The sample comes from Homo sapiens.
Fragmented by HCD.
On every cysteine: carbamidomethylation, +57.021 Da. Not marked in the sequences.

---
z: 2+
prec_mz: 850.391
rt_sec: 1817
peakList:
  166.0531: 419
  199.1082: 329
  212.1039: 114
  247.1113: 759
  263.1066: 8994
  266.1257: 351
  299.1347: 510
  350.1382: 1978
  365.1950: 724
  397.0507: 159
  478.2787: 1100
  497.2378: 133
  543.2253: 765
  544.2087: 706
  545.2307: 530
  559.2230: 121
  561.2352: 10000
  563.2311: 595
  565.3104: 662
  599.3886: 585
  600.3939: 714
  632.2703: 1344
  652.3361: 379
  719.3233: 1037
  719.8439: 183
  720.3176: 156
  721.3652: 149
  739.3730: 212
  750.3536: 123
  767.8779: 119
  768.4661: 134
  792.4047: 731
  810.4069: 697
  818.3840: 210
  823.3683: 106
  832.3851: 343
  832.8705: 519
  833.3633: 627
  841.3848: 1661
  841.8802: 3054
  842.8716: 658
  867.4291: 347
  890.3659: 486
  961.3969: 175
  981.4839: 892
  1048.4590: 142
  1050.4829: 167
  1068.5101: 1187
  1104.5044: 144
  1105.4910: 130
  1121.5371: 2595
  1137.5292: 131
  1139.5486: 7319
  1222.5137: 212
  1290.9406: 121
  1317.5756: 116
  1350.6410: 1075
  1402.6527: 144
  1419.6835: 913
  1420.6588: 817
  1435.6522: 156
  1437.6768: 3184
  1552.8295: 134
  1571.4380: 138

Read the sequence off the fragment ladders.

A neutral mass of 1698.767 Da follows from the precursor at m/z 850.391 with charge 2+.

Start at 19.018 (water plus a proton) and follow the y series from the C-terminus:
y1 166.0531: +147.0353 = M(+15.99)
y2 263.1066: +97.0535 = P
y3 350.1382: +87.0316 = S
y5 561.2352: +211.0970 = a gap that could be N + P
y6 632.2703: +71.0351 = A
y? 890.3659: +258.0956 = maybe E + E
y? 961.3969: +71.0310 = A
Last y ion to whole peptide (MH+): 738.38 = a gap of unknown composition

Starting from a proton (1.007), the b series reads from the N-terminus:
b? 266.1257: +265.1184 = a gap that could be H + Q
b? 365.1950: +99.0693 = V
b? 478.2787: +113.0837 = L/I
b? 565.3104: +87.0317 = S
b? 652.3361: +87.0257 = S
b? 739.3730: +87.0369 = S
b? 810.4069: +71.0339 = A
b? 867.4291: +57.0222 = G
b? 981.4839: +114.0548 = N
b? 1068.5101: +87.0262 = S
b? 1139.5486: +71.0385 = A
b? 1350.6410: +211.0924 = a gap that could be N + P
b? 1437.6768: +87.0358 = S
Delta (MH+ - H2O - last b): 244.09 = a gap that could be D + E, or M(+15.99) + P

Reading, N- to C-terminus: {265.1184}VLSSSAGNSA{211.0924}SPM(+15.99) (unresolved stretches are given as masses). Leu and Ile weigh the same, so both are written L.

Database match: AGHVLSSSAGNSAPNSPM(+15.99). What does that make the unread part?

AGH weighs 265.117, for the gap of 265.1184.
PN weighs 211.096, for the gap of 211.0924.
Its calculated mass is 1698.763 Da, and the precursor gives 1698.767.

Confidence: near certain, 99%
Labelled peaks: 166.0531 y_1, 263.1066 y_2, 350.1382 y_3, 561.2352 y_5, 632.2703 y_6, 890.3659 y_9, 961.3969 y_10, 1222.5137 y_13, 266.1257 b_3, 365.1950 b_4, 478.2787 b_5, 565.3104 b_6, 652.3361 b_7, 739.3730 b_8, 810.4069 b_9, 867.4291 b_10, 981.4839 b_11, 1068.5101 b_12, 1139.5486 b_13, 1350.6410 b_15, 1437.6768 b_16, 767.8779 b_17^2, 199.1082 y_2-64, 497.2378 y_5-64, 543.2253 y_5-18, 544.2087 y_5-17, 1317.5756 y_14-18, 721.3652 b_8-18, 792.4047 b_9-18, 1050.4829 b_12-18, 1121.5371 b_13-18, 1419.6835 b_16-18, 1420.6588 b_16-17, 841.3848 p-18^2, 841.8802 p-17^2, 212.1039 internal PN, 299.1347 internal PNS